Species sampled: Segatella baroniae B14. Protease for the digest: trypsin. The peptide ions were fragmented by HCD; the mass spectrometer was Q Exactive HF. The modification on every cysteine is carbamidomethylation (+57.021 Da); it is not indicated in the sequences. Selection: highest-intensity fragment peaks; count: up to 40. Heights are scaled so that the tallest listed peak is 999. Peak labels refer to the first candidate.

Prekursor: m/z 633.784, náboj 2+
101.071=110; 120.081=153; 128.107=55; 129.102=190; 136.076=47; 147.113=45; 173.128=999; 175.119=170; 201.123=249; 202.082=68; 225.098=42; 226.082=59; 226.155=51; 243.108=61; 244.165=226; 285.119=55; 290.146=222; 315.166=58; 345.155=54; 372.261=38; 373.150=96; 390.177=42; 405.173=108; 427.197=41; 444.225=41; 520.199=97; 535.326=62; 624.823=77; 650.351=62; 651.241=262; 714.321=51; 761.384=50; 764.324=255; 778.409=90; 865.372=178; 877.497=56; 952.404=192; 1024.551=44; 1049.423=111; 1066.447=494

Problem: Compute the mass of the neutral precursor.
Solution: A neutral mass of 1265.553 Da follows from (m/z − 1.00728) × 2.

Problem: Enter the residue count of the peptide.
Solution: Number of residues: 11.

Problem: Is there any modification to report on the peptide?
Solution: No, there is none to report.

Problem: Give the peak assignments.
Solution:
a2: 173.13
y9: 1066.45
y5: 651.24
y6: 764.32
b2: 201.12
y2: 290.15
y8: 952.40
y7: 865.37
y1: 175.12
y9-NH3: 1049.42
y3: 405.17
y4: 520.20
NS internal: 202.08
b3: 315.17

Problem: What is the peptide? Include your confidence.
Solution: TVNSTLMDDDR
P(correct): 0.99

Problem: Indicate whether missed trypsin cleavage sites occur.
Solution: Zero.

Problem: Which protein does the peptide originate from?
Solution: Putative membrane protein (PBR_0437, D8DUF7), residues 133 to 143.